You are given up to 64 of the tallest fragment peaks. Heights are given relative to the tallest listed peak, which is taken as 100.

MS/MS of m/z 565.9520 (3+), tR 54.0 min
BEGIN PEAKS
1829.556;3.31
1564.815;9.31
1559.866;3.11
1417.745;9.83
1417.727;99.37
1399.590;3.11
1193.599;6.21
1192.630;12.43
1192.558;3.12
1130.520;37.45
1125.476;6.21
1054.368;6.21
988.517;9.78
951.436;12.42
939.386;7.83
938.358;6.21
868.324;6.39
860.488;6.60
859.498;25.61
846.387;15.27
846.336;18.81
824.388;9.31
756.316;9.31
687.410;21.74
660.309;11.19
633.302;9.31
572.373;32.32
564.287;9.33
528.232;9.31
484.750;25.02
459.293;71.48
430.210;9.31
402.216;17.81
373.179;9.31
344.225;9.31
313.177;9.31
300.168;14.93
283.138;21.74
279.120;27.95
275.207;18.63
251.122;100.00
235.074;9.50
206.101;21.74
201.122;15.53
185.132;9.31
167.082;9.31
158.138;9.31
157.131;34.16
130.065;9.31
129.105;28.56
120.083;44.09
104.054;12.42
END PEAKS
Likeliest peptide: MFPQGFETADLPSKK (confidence 99%)
Formula: C77H118N18O23S
Monoisotopic mass: 1694.8338 Da
Mass error: +0.2 ppm
Neutral mass: 1694.834 Da
Order taken from the database: P3-Q4, G5-F6, T8-A9, P12-S13
Peak annotations:
- 104.05: imm M
- 120.08: imm F
- 251.12: a2
- 275.21: y2
- 279.12: b2
- 344.23: y3-H2O
- 430.21: int FPQG
- 459.29: y4
- 572.37: y5
- 687.41: y6
- 859.50: y8
- 988.52: y9
- 1192.63: y11
- 1417.73: y13
- 1564.82: y14

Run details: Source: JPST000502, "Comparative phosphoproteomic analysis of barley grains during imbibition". The protease here was trypsin. Source instrument: TripleTOF 5600.